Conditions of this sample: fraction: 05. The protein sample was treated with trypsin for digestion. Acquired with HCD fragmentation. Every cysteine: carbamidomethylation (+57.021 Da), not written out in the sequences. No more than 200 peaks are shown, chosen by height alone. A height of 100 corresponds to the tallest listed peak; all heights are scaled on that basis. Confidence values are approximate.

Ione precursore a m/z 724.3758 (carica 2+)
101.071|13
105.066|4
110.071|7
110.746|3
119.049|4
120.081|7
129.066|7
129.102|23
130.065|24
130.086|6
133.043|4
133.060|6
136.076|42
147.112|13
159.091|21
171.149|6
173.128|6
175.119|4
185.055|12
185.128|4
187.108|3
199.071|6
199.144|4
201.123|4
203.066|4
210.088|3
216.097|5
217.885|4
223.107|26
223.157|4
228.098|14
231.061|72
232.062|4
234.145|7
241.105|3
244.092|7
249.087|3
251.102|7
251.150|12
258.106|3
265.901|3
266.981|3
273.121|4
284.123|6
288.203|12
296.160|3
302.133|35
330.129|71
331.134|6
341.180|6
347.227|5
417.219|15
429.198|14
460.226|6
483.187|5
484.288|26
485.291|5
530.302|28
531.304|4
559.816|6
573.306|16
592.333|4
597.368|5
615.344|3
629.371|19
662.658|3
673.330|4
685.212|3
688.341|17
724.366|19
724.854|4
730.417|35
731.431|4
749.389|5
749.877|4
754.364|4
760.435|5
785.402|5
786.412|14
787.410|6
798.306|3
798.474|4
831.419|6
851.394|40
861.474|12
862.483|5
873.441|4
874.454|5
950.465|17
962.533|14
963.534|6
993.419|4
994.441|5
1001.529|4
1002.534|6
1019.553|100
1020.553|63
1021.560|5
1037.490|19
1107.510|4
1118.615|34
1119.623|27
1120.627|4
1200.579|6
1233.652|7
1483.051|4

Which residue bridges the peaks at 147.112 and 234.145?
gap=87.033; residue=serine (S); residue mass=87.032

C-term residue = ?
Lysine, K.

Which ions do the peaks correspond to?
147.112 [y1], 234.145 [y2], 347.227 [y3], 484.288 [y4], 597.368 [y5], 760.435 [y6], 861.474 [y7], 962.533 [y8], 1019.553 [y9], 1118.615 [y10], 559.816 [y10²⁺], 231.061 [b2], 330.129 [b3], 429.198 [b4], 129.102 [y1-H2O], 130.086 [y1-NH3], 1001.529 [y9-H2O], 1002.534 [y9-NH3], 203.066 [a2], 302.133 [a3], 171.149 [VV-CO internal], 173.128 [LS-CO internal], 199.144 [VV internal], 201.123 [LS internal], 223.157 [LH-CO internal], 251.150 [LH internal], 110.071 [immonium H], 136.076 [immonium Y], 232.062 [b2 isotope], 331.134 [b3 isotope], 485.291 [y4 isotope], 862.483 [y7 isotope], 963.534 [y8 isotope], 1020.553 [y9 isotope], 1021.560 [y9 2nd isotope], 1119.623 [y10 isotope], 1120.627 [y10 2nd isotope]

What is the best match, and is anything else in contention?
N[+0.9840]DVVGTTYLHLSK - almost certain

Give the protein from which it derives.
Myoferlin (MYOF, Q9NZM1), residues 451 to 463.